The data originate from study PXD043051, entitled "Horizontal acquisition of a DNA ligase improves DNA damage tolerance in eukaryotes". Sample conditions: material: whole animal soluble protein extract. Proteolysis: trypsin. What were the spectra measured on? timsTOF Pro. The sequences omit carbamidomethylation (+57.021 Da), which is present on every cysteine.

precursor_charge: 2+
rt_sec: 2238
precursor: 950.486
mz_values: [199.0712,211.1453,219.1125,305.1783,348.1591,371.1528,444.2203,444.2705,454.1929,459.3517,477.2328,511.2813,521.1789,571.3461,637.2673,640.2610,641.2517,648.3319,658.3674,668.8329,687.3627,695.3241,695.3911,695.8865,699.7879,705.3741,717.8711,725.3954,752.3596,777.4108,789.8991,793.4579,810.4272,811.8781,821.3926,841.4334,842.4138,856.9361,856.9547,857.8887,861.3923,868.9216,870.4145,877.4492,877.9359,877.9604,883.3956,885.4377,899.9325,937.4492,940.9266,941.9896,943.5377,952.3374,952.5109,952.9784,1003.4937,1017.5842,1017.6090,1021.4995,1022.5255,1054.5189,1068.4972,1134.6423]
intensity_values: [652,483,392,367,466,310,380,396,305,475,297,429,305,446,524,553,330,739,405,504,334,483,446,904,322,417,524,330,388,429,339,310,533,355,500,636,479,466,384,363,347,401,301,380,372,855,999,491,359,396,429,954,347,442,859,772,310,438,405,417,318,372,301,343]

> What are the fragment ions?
{"y3+ +SAK": 305.1783, "y7+": 705.3741, "y10+ +ALK": 1017.5842, "y13++ +EKD": 695.3911, "y15++ +EY": 841.4334, "b2+ +FA": 219.1125, "b3+ +E": 348.1591, "b5+ +YE": 640.2610, "b7+ +KD": 883.3956, "b16++": 877.4492, "y7-H2O+": 687.3627, "b14-NH3++": 789.8991, "b16-NH3++": 868.9216, "p-NH3++": 941.9896}

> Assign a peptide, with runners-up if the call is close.
FAEYEKDALKVETASAK
Posterior probability: 0.98

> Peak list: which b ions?
b2, b3, b5, b7 and b16.

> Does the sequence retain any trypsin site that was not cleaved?
2 skipped, after K6 and K10.

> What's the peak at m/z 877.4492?
The signal at m/z 877.4492 corresponds to b16++, namely the first 16 residues (FAEYEKDALKVETASA), charge 2+.

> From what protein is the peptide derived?
LIM zinc-binding domain-containing protein (JYZ213_LOCUS5765, A0A813TLE4, Adineta steineri), residues 1013 to 1029; it is shared, with other genes numbering 8.